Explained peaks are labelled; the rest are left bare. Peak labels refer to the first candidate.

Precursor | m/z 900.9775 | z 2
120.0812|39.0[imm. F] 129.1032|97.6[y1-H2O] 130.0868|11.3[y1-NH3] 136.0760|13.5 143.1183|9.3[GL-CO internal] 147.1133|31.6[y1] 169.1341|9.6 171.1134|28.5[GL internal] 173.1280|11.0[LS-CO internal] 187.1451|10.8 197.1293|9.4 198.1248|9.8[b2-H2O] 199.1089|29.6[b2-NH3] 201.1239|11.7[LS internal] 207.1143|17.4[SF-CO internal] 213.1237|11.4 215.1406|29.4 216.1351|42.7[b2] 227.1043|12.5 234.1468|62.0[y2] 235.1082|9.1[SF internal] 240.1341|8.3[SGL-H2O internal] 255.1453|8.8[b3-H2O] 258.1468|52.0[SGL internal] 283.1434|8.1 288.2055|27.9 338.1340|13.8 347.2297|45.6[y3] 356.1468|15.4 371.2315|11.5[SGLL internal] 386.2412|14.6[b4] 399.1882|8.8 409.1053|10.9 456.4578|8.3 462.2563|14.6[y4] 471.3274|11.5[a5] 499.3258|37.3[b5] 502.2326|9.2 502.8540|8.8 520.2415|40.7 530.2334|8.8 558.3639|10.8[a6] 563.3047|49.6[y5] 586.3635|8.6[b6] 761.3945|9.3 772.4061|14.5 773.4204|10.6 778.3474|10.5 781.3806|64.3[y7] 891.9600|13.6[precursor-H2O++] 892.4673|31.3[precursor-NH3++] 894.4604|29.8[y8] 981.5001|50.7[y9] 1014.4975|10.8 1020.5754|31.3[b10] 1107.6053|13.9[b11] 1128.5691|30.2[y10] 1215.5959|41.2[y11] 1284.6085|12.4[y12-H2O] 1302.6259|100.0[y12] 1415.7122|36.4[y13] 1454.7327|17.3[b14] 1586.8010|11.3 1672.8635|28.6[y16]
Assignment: KSGLLSSFSLSMTDLSK
Reliability: high
Error: +3.6 ppm

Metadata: Biological source: Homo sapiens. Proteins were cut into peptides with trypsin. Ion dissociation was performed by HCD.